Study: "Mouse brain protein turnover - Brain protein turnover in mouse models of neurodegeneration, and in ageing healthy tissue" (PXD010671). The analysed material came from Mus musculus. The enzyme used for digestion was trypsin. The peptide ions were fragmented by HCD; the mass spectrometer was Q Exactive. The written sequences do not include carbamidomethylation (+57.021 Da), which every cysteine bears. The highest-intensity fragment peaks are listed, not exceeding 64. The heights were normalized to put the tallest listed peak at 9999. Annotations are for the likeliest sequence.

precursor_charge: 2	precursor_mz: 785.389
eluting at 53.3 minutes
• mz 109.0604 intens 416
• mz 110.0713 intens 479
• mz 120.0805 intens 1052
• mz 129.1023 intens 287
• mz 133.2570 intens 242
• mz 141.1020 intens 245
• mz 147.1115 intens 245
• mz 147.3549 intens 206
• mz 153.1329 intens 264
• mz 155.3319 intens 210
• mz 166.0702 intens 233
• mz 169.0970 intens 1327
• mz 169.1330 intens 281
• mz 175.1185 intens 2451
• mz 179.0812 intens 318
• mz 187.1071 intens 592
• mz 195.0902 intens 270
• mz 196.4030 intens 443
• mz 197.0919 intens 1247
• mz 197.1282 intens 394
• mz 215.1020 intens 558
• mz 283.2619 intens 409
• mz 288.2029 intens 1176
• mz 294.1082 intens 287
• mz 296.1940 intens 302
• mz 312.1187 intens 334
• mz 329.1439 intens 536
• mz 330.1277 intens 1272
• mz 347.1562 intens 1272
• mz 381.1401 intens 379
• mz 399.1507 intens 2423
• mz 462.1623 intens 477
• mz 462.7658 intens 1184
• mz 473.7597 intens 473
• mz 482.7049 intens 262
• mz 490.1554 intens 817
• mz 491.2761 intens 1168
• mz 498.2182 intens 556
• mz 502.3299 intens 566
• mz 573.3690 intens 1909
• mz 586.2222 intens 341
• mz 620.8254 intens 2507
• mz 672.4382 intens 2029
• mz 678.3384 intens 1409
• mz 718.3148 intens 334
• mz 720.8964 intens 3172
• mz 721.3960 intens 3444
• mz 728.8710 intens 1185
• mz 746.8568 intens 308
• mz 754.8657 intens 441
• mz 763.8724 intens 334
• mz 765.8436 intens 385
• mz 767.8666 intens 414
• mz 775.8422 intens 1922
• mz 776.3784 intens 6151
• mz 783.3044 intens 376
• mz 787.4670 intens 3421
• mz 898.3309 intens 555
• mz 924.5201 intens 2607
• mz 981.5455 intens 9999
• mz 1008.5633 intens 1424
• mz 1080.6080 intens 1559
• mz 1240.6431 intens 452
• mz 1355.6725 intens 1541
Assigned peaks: y1 +R at 175.1185, y2 +L at 288.2029, y4 +TL at 502.3299, y5 +A at 573.3690, y6 +V at 672.4382, y7 +D at 787.4670, y8 +H at 924.5201, y8^2 at 462.7658, y9 +G at 981.5455, y9^2 at 491.2761, y10 +V at 1080.6080, y11 +C at 1240.6431, y11^2 at 620.8254, y12 +D at 1355.6725, y12^2 at 678.3384, y13^2 +T at 728.8710, b2 +[+42.0106]-AT at 215.1020, b3 +D at 330.1277, b4 +C at 490.1554, b7 +VGH at 783.3044, b8 +D at 898.3309, b2-H2O at 197.0919, b3-H2O at 312.1187, a2 at 187.1071, a4 at 462.1623, precursor-H2O^2 at 776.3784, H immonium at 110.0713
Matches:
  [+42.0106]-ATDCVGHDVATLLR [0.85]
Modified residues: acetylation on the N-terminus
Chemical formula: C65H108N20O23S
Monoisotopic mass: 1568.7617 Da
Protein's organism: Mus musculus
Observed mass: 1568.763 Da
Order not shown by the fragments: T11-L12